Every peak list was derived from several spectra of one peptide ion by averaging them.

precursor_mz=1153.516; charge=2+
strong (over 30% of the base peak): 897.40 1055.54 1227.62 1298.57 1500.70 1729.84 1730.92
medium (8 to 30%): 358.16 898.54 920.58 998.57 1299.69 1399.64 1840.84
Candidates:
#1 GFMIQGGDTTAGDGTGGESIYGSK | 90%
Elemental formula: C96H148N26O38S | Backbone bonds with an ion: 8 of 23 | Stretches of unproven order: G1-Q5, G6-D8, G12-D13, G16-K24
Fragment assignments: 897.40 is y9, 998.57 is y10, 1055.54 is y11, 1227.62 is y13, 1298.57 is y14, 1399.64 is y15, 1500.70 is y16, 1729.84 is y19, 1840.84 is y20-NH3, 920.58 is y20-H2O++, 898.54 is y9 M+1, 1299.69 is y14 M+1, 1730.92 is y19 M+1

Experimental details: Origin (species): Zea mays. The peptide ions were fragmented by HCD. MS2 resolution: low (0.5 m/z tolerance).